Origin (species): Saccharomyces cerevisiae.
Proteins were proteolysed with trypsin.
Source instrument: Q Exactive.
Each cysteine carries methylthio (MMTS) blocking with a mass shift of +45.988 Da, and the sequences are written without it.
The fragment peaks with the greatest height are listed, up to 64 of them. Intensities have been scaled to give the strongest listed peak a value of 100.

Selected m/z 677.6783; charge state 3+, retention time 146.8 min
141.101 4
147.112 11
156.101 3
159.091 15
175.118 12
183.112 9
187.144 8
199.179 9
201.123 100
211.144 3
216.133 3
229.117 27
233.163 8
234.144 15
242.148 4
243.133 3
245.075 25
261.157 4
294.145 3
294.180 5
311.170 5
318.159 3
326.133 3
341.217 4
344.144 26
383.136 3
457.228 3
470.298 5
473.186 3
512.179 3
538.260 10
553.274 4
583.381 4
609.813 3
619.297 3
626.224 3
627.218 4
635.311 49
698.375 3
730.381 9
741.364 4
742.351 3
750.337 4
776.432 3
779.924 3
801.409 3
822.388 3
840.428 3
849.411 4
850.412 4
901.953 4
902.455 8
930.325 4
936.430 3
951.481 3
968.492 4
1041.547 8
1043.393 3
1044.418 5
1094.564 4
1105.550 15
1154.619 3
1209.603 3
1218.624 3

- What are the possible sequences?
  DLDEVLQIHQVFM[Oxidation]NVSK (confident)

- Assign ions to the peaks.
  {"147.112": "y1", "201.123": "a2", "216.133": "y2-H2O", "229.117": "b2", "234.144": "y2", "242.148": "int LQ", "245.075": "int DE", "326.133": "b3-H2O", "341.217": "int VLQ", "344.144": "b3", "457.228": "int LDEV", "473.186": "b4", "553.274": "y9++", "609.813": "y10++", "730.381": "y12++", "741.364": "y6", "776.432": "y7-CH4SO", "779.924": "y13++", "840.428": "y7", "901.953": "y15++", "968.492": "y8", "1041.547": "y9-CH4SO", "1105.550": "y9", "1218.624": "y10"}